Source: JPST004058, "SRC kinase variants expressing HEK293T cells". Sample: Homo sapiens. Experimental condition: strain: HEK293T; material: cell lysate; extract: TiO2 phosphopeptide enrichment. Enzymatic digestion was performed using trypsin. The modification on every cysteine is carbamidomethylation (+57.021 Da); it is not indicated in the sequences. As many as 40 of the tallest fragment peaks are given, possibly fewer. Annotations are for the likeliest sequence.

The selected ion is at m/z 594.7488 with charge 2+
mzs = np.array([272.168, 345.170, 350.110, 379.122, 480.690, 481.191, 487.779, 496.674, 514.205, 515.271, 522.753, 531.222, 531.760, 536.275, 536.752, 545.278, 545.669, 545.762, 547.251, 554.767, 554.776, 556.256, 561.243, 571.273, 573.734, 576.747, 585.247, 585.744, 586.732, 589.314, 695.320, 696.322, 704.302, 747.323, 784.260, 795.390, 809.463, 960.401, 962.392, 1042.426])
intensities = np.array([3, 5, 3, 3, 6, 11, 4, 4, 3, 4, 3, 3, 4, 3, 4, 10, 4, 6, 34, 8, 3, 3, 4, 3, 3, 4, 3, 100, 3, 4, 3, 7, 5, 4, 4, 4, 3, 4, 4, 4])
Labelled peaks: 272.17 is y2 +PR; 480.69 is y6^2+; 571.27 is y4-NH3; 1042.43 is y7-NH3; 545.76 is parent-H3PO4^2+; 585.74 is parent-H2O^2+
Candidate: EVY(+79.97)ECRPR, 90%
Mods: phosphorylation on Y3; Elemental formula: C46H74N15O18PS; Mass error: +3.0 ppm; Protein: PMS1 protein homolog 1 (PMS1, P54277); Location: 864-871; Organism: Homo sapiens; Residues whose order the peaks leave open: E1-V2, Y3-R6, P7-R8